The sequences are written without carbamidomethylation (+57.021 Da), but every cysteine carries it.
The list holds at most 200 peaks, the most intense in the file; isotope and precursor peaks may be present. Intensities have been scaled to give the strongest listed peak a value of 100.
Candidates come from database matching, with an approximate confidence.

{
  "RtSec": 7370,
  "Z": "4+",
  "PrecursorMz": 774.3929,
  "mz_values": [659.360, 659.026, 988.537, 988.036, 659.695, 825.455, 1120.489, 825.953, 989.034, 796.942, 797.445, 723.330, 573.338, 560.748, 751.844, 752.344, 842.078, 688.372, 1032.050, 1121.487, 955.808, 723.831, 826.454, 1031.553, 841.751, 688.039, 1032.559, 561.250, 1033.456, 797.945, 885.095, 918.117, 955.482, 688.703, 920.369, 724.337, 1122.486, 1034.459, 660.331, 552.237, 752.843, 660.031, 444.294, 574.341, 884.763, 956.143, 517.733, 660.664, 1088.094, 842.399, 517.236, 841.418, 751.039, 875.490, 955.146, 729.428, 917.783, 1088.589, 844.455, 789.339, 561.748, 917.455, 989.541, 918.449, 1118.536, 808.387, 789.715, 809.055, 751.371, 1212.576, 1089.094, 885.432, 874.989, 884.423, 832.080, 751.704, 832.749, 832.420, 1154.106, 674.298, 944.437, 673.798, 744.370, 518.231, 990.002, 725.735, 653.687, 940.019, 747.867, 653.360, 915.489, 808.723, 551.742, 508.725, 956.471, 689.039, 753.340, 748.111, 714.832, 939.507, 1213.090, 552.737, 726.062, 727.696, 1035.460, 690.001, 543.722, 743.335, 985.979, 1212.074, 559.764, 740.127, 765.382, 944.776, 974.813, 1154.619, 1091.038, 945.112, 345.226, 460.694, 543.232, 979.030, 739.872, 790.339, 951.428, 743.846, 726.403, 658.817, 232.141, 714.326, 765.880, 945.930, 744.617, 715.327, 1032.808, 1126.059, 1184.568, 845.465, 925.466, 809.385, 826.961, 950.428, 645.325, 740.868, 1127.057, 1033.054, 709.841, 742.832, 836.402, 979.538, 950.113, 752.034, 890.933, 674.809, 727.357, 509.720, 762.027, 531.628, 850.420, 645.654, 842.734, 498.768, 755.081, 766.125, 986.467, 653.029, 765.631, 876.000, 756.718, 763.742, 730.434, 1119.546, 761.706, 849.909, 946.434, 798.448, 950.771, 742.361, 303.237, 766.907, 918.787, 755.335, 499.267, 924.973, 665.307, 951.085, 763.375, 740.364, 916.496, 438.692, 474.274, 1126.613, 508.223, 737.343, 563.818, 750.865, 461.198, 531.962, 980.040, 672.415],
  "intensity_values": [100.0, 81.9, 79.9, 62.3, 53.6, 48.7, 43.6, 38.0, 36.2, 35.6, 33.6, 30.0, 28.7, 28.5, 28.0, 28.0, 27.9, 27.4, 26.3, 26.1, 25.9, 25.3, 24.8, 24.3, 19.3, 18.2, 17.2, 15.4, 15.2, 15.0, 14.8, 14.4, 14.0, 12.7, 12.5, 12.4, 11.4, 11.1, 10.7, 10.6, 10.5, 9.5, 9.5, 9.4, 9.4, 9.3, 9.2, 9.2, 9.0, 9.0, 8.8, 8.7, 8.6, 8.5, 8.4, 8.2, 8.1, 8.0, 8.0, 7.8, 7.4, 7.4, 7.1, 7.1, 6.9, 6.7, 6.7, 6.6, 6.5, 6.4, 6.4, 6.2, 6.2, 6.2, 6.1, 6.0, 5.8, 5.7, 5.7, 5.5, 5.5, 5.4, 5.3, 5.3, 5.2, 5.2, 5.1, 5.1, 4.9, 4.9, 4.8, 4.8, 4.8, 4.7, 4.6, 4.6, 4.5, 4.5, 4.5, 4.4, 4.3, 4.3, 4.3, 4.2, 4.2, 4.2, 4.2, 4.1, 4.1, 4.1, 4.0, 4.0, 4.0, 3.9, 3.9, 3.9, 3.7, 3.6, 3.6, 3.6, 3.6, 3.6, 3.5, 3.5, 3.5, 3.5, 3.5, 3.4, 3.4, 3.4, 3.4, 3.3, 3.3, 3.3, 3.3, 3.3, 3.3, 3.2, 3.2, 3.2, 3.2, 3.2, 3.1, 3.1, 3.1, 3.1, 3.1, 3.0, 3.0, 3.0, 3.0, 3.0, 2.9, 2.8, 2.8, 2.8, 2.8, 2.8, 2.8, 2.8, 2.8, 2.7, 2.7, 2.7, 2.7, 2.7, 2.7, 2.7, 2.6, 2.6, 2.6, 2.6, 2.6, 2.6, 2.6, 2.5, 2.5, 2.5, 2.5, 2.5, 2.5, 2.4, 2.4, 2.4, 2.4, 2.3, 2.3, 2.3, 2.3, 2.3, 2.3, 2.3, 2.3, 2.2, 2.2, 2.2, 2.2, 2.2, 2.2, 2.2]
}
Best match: RGSMNNEMLSPEVGPVRDPLADGVEVLGR
Reliability: confident
Close rivals: none
Modified residues: none
Calculated monoisotopic mass: 3093.5336 Da
Mass error: +2.9 ppm
Protein: Membrane-associated phosphatidylinositol transfer protein 1 (Pitpnm1, O35954)
Location: 591-619
Species: Mus musculus
Measured neutral mass: 3093.542 Da
Peaks accounted for: y2 (232.14), y3 (345.23), y4 (444.29), b8 2+ (460.69), b8 2+ isotope (461.20), b9-H2O 2+ (508.22), b9-NH3 2+ (508.73), b9 2+ (517.24), b9 2+ isotope (517.73), b9 2+ 2nd isotope (518.23), y15 3+ (531.63), y15 3+ isotope (531.96), b10-H2O 2+ (551.74), b10-NH3 2+ (552.24), b10-NH3 2+ isotope (552.74), b10 2+ (560.75), b10 2+ isotope (561.25), b10 2+ 2nd isotope (561.75), y5 (573.34), y5 isotope (574.34), y19 3+ (659.03), y19 3+ isotope (659.36), y19 3+ 2nd isotope (659.70), y19 3+ 3rd isotope (660.03), y6 (672.42), b12 2+ (673.80), b12 2+ isotope (674.30), y20 3+ (688.04), y20 3+ isotope (688.37), y20 3+ 2nd isotope (688.70), y20 3+ 3rd isotope (689.04), b13-H2O 2+ (714.33), b13-H2O 2+ isotope (714.83), b13 2+ (723.33), b13 2+ isotope (723.83), b13 2+ 2nd isotope (724.34), y21 3+ (725.74), b20 3+ (727.36), b20 3+ isotope (727.70), y7 (729.43), y7 isotope (730.43), b14-H2O 2+ (742.83), b14-NH3 2+ (743.34), b21 3+ (751.04), b21 3+ isotope (751.37), b21 3+ 2nd isotope (751.70), b14 2+ (751.84), b21 3+ 3rd isotope (752.03), b14 2+ isotope (752.34), b14 2+ 2nd isotope (752.84), b14 2+ 3rd isotope (753.34), b7 (789.34), b7 isotope (790.34), y15 2+ (796.94), y15 2+ isotope (797.45), y15 2+ 2nd isotope (797.95), y15 2+ 3rd isotope (798.45), b23 3+ (808.39), b23 3+ isotope (808.72), b23 3+ 2nd isotope (809.06), b23 3+ 3rd isotope (809.39), y16 2+ (825.46), y16 2+ isotope (825.95), y16 2+ 2nd isotope (826.45), y16 2+ 3rd isotope (826.96), b24 3+ (841.42), b24 3+ isotope (841.75), b24 3+ 2nd isotope (842.08), y8 (844.46), y8 isotope (845.47), b16 2+ (849.91), y17 2+ (874.99), y17 2+ isotope (875.49), y17 2+ 2nd isotope (876.00), b25 3+ (884.42), b25 3+ isotope (884.76), b25 3+ 2nd isotope (885.10), b25 3+ 3rd isotope (885.43), y9 (915.49), y9 isotope (916.50), b26 3+ (917.46), b26 3+ isotope (917.78), b26 3+ 2nd isotope (918.12), b26 3+ 3rd isotope (918.45), b8 (920.37), y18 2+ (939.51), b27 3+ (955.15), b27 3+ isotope (955.48), b27 3+ 2nd isotope (955.81), b27 3+ 3rd isotope (956.14), y19-H2O 2+ (979.03), y19-H2O 2+ isotope (979.54), y19-H2O 2+ 2nd isotope (980.04), y19 2+ (988.04), y19 2+ isotope (988.54), y19 2+ 2nd isotope (989.03), y19 2+ 3rd isotope (989.54), y20 2+ (1031.55), y20 2+ isotope (1032.05), y20 2+ 2nd isotope (1032.56), y20 2+ 3rd isotope (1033.05), b9 (1033.46), b9 isotope (1034.46), b9 2nd isotope (1035.46), y21 2+ (1088.09), y21 2+ isotope (1088.59), y21 2+ 2nd isotope (1089.09), b10 (1120.49), b10 isotope (1121.49), b10 2nd isotope (1122.49), b21 2+ (1126.06), b23 2+ (1212.07), b23 2+ isotope (1212.58)

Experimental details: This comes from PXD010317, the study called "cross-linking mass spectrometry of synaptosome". The sample was obtained from Mus musculus. Synaptosomes/microsomes isolated by sucrose-gradient centrifugation, cross-linked with 1 mM DSSO, reduced, alkylated, Lys-C/trypsin digested, SCX fractionated; C18 reversed-phase LC on Orbitrap with CID-MS2-MS3-ETD-MS2 acquisition. Recorded for this sample: run type: fraction series; strain: C57BL/6; material: cerebellum; extract: synaptosome fraction; treatment: DSSO cross-linking; fraction: SCX fraction 18. Digested with trypsin. MS instrument: LTQ Orbitrap Elite | fragmentation: CID.